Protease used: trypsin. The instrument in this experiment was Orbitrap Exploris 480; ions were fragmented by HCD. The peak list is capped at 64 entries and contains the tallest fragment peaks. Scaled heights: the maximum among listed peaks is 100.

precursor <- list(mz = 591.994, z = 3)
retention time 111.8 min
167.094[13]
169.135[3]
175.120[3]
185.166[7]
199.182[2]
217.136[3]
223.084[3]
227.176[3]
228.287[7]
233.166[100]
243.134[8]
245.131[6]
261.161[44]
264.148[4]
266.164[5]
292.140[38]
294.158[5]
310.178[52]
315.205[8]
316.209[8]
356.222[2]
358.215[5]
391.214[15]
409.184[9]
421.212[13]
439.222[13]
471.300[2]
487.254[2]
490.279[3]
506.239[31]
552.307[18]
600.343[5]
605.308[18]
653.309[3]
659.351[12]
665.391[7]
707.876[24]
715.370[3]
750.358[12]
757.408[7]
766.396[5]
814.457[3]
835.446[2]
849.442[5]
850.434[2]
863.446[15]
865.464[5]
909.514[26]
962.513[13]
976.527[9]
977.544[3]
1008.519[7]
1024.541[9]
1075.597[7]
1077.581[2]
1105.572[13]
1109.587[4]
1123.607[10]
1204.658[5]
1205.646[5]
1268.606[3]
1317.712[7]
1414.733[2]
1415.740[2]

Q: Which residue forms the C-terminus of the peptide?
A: Lysine [K].

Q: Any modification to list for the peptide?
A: Affirmative: carbamidomethylation on H5.

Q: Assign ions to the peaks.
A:
| m/z | ion |
|---|---|
| 310.178 | y2 |
| 439.222 | y3 |
| 552.307 | y4 |
| 665.391 | y5 |
| 909.514 | y7 |
| 1024.541 | y8 |
| 1123.607 | y9 |
| 659.351 | y10 2+ |
| 1414.733 | y11 |
| 707.876 | y11 2+ |
| 757.408 | y12 2+ |
| 261.161 | b2 |
| 865.464 | b7 |
| 962.513 | b8 |
| 1109.587 | b9 |
| 421.212 | y3-H2O |
| 1204.658 | b10-H2O |
| 233.166 | a2 |
| 199.182 | int(IL-CO) |
| 217.136 | int(PF-CO) |
| 227.176 | int(IL) |
| 243.134 | int(LE) |
| 245.131 | int(PF) |
| 264.148 | int(PH(+57.02)-CO) |
| 266.164 | int(H(+57.02)V-CO) |
| 292.140 | int(PH(+57.02)) |
| 294.158 | int(H(+57.02)V) |
| 356.222 | int(ILE) |
| 358.215 | int(PFI) |
| 391.214 | int(VPH(+57.02)) |
| 409.184 | int(H(+57.02)VD) |
| 471.300 | int(PFIL) |
| 490.279 | int(VPH(+57.02)V) |
| 506.239 | int(PH(+57.02)VD) |
| 600.343 | int(PFILE) |
| 750.358 | int(PH(+57.02)VDPF) |
| 1415.740 | y11 13C |

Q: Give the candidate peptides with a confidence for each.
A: FLVPH(+57.02)VDPFILEYK
Assignment confidence: high
Alternatives: none

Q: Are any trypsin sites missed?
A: Zero missed sites.

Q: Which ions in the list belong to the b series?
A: b2, b7, b8 and b9.